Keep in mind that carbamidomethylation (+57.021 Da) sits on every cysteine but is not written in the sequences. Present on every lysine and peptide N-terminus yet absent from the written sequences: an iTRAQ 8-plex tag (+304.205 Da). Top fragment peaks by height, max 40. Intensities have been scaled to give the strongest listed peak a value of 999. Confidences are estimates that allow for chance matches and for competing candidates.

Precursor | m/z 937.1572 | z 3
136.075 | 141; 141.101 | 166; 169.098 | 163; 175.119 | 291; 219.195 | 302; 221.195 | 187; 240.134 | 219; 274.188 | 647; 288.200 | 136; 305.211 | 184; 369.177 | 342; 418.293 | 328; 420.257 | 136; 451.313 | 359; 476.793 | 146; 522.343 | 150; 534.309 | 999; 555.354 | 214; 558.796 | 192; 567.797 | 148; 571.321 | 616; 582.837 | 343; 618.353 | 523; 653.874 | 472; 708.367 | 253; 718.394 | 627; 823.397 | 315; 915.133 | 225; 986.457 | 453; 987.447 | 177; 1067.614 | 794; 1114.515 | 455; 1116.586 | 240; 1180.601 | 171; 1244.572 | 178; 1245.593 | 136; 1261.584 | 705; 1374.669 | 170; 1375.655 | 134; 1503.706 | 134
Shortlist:
#1 IHVANLDPAAEIFQYDTAFDVR (very strong, 99%)
Mods: only the fixed ones
Elemental formula: C121[13C]7H193N32[15N]O38
Calculated mass: 2808.4389 Da
Precursor error: +3.8 ppm
Backbone bonds with an ion: 16 of 21
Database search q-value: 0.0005
Protein match: GPN-loop GTPase 3 (PTTT1_LOCUS8774, A0A8J9X0S2)
Measured neutral mass: 2808.450 Da
Stretches of unproven order: V3-N5, T17-D20
Fragment ions: 136.075 (Imm-Y); 141.101 (PA-CO internal); 169.098 (PA internal); 175.119 (y1); 240.134 (PAA internal); 274.188 (y2); 305.211 (whole tag); 369.177 (PAAE internal); 418.293 (b1); 420.257 (b5++); 476.793 (b6++); 534.309 (b7++); 555.354 (b2); 582.837 (b8++); 618.353 (b9++); 653.874 (b10++); 708.367 (y6); 718.394 (b11++); 823.397 (y7); 986.457 (y8); 1067.614 (b7); 1114.515 (y9); 1261.584 (y10); 1374.669 (y11); 1503.706 (y12)

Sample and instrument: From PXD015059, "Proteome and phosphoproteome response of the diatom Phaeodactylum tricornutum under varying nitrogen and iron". The sample is from Phaeodactylum tricornutum. The sample: material: cells. Digested with trypsin. Mass spectrometer: LTQ Orbitrap Velos.